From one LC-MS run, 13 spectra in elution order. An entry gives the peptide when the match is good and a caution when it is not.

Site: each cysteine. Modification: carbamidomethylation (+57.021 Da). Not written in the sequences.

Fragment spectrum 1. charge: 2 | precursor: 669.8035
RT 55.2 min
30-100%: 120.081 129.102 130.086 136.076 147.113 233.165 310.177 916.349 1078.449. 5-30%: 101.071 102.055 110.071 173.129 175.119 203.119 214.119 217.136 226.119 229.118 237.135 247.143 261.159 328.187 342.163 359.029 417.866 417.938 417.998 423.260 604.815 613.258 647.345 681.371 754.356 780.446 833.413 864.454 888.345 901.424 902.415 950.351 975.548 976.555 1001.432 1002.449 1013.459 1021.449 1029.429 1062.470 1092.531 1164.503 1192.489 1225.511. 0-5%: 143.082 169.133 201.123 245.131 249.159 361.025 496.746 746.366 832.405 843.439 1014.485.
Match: LFGCDTAELYK with a sodium ion in place of a proton (+21.982 Da) (unlocalised)
Probability: 90%
Neutral mass: 1337.592 Da
Peak annotations: immonium F (120.081) | y1-18 (129.102) | y1-17 (130.086) | immonium Y (136.076) | y1 (147.113) | a2 (233.165) | b2 (261.159) | y2 (310.177) | y3 (423.260) | y10^2 (613.258) | y6 (746.366) | a8 (888.345) | b8 (916.349) | a9 (1001.432) | b9 (1029.429) | y9 (1078.449) | a10 (1164.503) | b10 (1192.489) | y10 (1225.511)

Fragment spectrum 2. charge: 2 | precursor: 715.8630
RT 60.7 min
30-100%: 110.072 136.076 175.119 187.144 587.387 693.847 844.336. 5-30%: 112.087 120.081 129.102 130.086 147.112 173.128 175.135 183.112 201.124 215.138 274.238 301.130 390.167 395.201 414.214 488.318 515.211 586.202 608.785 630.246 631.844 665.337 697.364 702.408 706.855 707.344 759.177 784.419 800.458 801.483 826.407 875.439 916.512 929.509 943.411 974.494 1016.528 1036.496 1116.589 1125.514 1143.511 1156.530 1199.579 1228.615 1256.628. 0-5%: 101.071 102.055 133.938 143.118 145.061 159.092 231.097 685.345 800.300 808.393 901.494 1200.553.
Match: TLYDDVDVVTIR and a sodium ion in place of a proton (+21.982 Da), position not fixed by the fragments
Probability: 90%
Species: Drosophila melanogaster
Neutral mass: 1429.711 Da
Peak annotations: immonium R-17 (112.087) | immonium Y (136.076) | internal-VT-28 (173.128) | y1 (175.119) | internal-VT-18 (183.112) | a2 (187.144) | internal-VT (201.124) | b2 (215.138) | y4 (488.318) | b4 (515.211) | y5 (587.387) | y10^2 (608.785) | b5 (630.246) | y11^2 (665.337) | y6 (702.408) | parent-18^2 (706.855) | parent-17^2 (707.344) | y7 (801.483) | b7 (844.336) | y8 (916.512) | b8 (943.411) | y9-17 (1036.496) | b10-18 (1125.514) | b10 (1143.511)

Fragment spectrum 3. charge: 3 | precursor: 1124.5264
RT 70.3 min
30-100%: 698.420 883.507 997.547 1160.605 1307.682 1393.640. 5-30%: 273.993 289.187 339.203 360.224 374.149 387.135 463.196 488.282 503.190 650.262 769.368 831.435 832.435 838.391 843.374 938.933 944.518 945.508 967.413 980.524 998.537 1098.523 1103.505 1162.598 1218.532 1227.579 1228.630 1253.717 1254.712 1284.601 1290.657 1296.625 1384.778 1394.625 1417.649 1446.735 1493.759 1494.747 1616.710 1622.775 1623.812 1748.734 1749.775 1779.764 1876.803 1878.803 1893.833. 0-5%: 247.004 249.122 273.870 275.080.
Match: FECNVEPARDPTMSIEWFYNGQPLQAAAK selected as M+2
Probability: 90%
Chemical formula: C150H221N39O46S2
Calculated monoisotopic mass: 3368.5594 Da
Bond coverage: 13 of 28
Species: Drosophila melanogaster
Neutral mass: 3370.557 Da (M+2 peak)
Peak annotations: a2 (249.122) | internal-CN (275.080) | y3 (289.187) | internal-QPL (339.203) | y4 (360.224) | internal-CNV (374.149) | internal-EWF (463.196) | y5 (488.282) | internal-ECNV (503.190) | b5 (650.262) | y7 (698.420) | y9 (883.507) | y10-17 (980.524) | y10 (997.547) | b9 (1103.505) | y11 (1160.605) | b10 (1218.532) | y12-17 (1290.657) | y12 (1307.682) | y13 (1493.759) | b14-18 (1616.710) | y14 (1622.775) | b16 (1876.803)

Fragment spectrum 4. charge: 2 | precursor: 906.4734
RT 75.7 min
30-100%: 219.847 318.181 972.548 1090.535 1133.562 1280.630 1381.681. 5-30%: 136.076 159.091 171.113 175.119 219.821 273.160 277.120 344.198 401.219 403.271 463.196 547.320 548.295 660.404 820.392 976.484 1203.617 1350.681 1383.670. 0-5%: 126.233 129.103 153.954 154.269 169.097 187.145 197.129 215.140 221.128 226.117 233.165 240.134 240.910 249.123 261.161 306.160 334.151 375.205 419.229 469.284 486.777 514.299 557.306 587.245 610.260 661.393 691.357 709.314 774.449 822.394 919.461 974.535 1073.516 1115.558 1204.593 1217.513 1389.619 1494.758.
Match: unidentified
Neutral mass: 1810.932 Da

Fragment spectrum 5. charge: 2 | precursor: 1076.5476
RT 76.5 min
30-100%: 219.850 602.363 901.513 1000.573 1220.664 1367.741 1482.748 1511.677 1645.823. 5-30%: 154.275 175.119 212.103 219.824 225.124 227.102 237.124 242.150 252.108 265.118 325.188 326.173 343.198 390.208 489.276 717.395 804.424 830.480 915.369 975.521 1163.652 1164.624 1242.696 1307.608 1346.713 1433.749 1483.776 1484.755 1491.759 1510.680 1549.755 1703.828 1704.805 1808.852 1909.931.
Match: IQTYYDFGYVALDISQVR selected as M+1
Probability: 99%
Chemical formula: C100H147N23O30
Calculated monoisotopic mass: 2150.0684 Da
Bond coverage: 14 of 17
Species: Drosophila melanogaster
Neutral mass: 2151.081 Da (M+1 peak)
Peak annotations: y1 (175.119) | b2-17 (225.124) | internal-TY-28 (237.124) | b2 (242.150) | internal-TY (265.118) | b3-18 (325.188) | b3-17 (326.173) | b3 (343.198) | y4 (489.276) | y5 (602.363) | y6 (717.395) | y7 (830.480) | y8 (901.513) | y9 (1000.573) | y10 (1163.652) | y11 (1220.664) | y12 (1367.741) | y13 (1482.748) | y14 (1645.823) | y15 (1808.852) | y16 (1909.931)

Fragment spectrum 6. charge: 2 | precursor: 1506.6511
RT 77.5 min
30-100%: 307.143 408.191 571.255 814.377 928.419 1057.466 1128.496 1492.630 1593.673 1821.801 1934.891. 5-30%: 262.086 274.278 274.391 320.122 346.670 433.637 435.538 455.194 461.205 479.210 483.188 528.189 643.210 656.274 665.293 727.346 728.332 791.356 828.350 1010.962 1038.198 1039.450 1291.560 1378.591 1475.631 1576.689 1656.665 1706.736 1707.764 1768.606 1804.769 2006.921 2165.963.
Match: SIYDFGYCALDLTNSYAENSGVYTCK selected as M+1
Probability: 90%
Chemical formula: C132H191N31O46S2
Calculated monoisotopic mass: 3010.3001 Da
Bond coverage: 16 of 25
Species: Drosophila melanogaster
Neutral mass: 3011.288 Da (M+1 peak)
Peak annotations: internal-TC (262.086) | y2 (307.143) | internal-DFG (320.122) | y3 (408.191) | b4-18 (461.205) | b4 (479.210) | internal-YDFG (483.188) | internal-FGYC (528.189) | y4 (571.255) | b6-18 (665.293) | y6 (727.346) | y7 (814.377) | b7-18 (828.350) | y8 (928.419) | y9-18 (1039.450) | y9 (1057.466) | y10 (1128.496) | y11 (1291.560) | y12 (1378.591) | y13-17 (1475.631) | y13 (1492.630) | y14 (1593.673) | y16-17 (1804.769) | y16 (1821.801) | y17 (1934.891) | y19 (2165.963)

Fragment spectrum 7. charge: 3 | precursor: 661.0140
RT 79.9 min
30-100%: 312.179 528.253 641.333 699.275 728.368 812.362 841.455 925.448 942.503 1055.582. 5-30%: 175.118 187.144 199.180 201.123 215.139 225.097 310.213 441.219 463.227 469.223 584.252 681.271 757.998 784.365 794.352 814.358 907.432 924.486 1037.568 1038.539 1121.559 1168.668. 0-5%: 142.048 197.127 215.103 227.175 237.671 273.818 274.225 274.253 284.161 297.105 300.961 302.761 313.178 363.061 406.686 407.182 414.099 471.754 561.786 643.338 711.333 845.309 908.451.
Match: HSMIDDILLTLSLSEHR selected as M+1
Probability: 99%
Chemical formula: C85H142N24O28S
Calculated monoisotopic mass: 1979.0146 Da
Bond coverage: 14 of 16
Neutral mass: 1980.020 Da (M+1 peak)
Peak annotations: y1 (175.118) | internal-LT-28 (187.144) | internal-LT-18 (197.127) | internal-IL-28 (199.180) | internal-LS (201.123) | internal-LT (215.139) | b2 (225.097) | internal-IL (227.175) | y2 (312.179) | b7^2 (406.686) | y3 (441.219) | b8^2 (463.227) | b4 (469.223) | y8^2 (471.754) | y4 (528.253) | b5 (584.252) | y5 (641.333) | b6-18 (681.271) | b6 (699.275) | y6-17 (711.333) | y6 (728.368) | a7 (784.365) | b7-18 (794.352) | b7 (812.362) | y7 (841.455) | b8-18 (907.432) | y8-18 (924.486) | b8 (925.448) | y8 (942.503) | y9-18 (1037.568) | b9 (1038.539) | y9 (1055.582) | b10-18 (1121.559) | y10 (1168.668)

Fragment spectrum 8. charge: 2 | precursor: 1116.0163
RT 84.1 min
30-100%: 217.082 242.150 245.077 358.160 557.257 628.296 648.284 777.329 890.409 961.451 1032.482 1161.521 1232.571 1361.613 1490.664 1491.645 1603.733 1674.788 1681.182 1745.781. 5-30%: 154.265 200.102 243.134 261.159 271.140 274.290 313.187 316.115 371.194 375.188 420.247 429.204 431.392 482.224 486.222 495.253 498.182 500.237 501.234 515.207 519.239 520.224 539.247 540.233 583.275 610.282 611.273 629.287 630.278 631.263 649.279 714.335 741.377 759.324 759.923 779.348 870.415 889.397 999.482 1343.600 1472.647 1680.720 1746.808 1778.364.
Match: DELQAALEEAEAALEQ[Deamidated]EENK
Probability: 55%
Runners-up: DELQAALEEAEAALEQEEN[Deamidated]K [40%]
The site of the modification is ambiguous.
Neutral mass: 2230.018 Da
Peak annotations (first sequence): internal-QA (200.102) | a2 (217.082) | internal-LQ (242.150) | internal-EL (243.134) | b2 (245.077) | y2 (261.159) | internal-QAA (271.140) | internal-LQA (313.187) | b3 (358.160) | internal-ELQ (371.194) | b4 (486.222) | y4-18 (501.234) | y4 (519.239) | b5-18 (539.247) | b5-17 (540.233) | b5 (557.257) | b6-18 (610.282) | b6-17 (611.273) | b6 (628.296) | y5-18 (630.278) | y5-17 (631.263) | y5 (648.284) | b7 (741.377) | y6-18 (759.324) | y6 (777.329) | b8 (870.415) | y7 (890.409) | y8 (961.451) | b9 (999.482) | y9 (1032.482) | y10 (1161.521) | y11 (1232.571) | y12-18 (1343.600) | y12 (1361.613) | y13-18 (1472.647) | y13 (1490.664) | y14 (1603.733) | y15 (1674.788) | y16 (1745.781)

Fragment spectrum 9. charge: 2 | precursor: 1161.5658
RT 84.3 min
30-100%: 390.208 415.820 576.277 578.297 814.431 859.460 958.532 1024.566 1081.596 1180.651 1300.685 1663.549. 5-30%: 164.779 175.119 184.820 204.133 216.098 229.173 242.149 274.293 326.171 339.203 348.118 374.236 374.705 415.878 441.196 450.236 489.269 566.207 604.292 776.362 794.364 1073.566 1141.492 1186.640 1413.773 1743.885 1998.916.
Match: DSYAEFEWLVGPIPIDDGIGK selected as M+1
Probability: 90%
Chemical formula: C108H157N23O34
Calculated monoisotopic mass: 2320.1263 Da
Bond coverage: 9 of 20
Species: Drosophila melanogaster
Neutral mass: 2321.117 Da (M+1 peak)
Peak annotations: y2 (204.133) | internal-PID (326.171) | b3-18 (348.118) | y4 (374.236) | internal-PIDD (441.196) | y5 (489.269) | b5 (566.207) | internal-FEWL (576.277) | y6 (604.292) | y8 (814.431) | y10 (1024.566) | y11 (1081.596) | b9 (1141.492) | y12 (1180.651)

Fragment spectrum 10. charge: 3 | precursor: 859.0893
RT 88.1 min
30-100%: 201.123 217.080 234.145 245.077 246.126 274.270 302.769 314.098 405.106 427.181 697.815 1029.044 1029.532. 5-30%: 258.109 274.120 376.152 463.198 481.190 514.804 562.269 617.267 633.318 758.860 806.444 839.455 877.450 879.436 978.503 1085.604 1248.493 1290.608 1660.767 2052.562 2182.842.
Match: DECLSIVDQYYHVIYETLVSK selected as M+1
Probability: 90%
Chemical formula: C116H176N26O38S
Calculated monoisotopic mass: 2573.2360 Da
Bond coverage: 6 of 20
Species: Drosophila melanogaster
Neutral mass: 2574.246 Da (M+1 peak)
Peak annotations: a2 (217.080) | y2 (234.145) | b2 (245.077) | b3 (405.106) | y7 (839.455) | y14^2 (879.436) | y17^2 (1029.044)

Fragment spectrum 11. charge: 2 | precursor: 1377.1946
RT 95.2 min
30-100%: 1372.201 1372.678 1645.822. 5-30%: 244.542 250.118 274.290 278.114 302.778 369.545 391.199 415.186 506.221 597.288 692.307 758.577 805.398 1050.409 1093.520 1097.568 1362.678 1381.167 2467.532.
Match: NYLDWLTSLPWGVISTENLCLEK selected as M+2
Probability: 90%
Chemical formula: C126H191N29O38S
Calculated monoisotopic mass: 2750.3626 Da
Bond coverage: 8 of 22
Species: Drosophila melanogaster
Neutral mass: 2752.375 Da (M+2 peak)
Peak annotations: a2 (250.118) | b2 (278.114) | b3 (391.199) | b4 (506.221) | b5 (692.307) | b6 (805.398) | y9 (1093.520) | y12 (1362.678) | b11-17 (1372.678) | y14 (1645.822)

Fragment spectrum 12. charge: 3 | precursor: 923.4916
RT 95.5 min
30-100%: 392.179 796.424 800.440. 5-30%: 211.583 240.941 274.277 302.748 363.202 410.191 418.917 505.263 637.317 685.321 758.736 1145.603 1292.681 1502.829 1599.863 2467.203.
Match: YETVATNFLQPPLFDDLINLVSTR selected as M+2
Probability: 55%
Runners-up: something unlisted [45%]
Neutral mass: 2767.453 Da (M+2 peak)
Peak annotations: y3 (363.202) | internal-PPLFDD (685.321) | y14^2 (800.440) | y10 (1145.603) | y11 (1292.681) | y13 (1502.829) | y14 (1599.863)

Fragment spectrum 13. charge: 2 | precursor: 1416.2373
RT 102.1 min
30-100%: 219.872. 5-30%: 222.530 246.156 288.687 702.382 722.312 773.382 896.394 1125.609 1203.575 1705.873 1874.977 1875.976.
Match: VVGSAANEQVAVQFLLSEIGDIIDDAR selected as M+2
Probability: 50%
Runners-up: something unlisted [50%]
Neutral mass: 2830.460 Da (M+2 peak)
Peak annotations: y2 (246.156) | y6 (702.382) | b12 (1125.609) | y11 (1203.575) | y17 (1874.977) | y17 13C (1875.976)

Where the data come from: The sample is from Drosophila melanogaster. Conditions of this sample: material: flight muscle. Proteolytic enzyme: trypsin. Spectra were acquired by HCD fragmentation; the instrument was Q Exactive HF.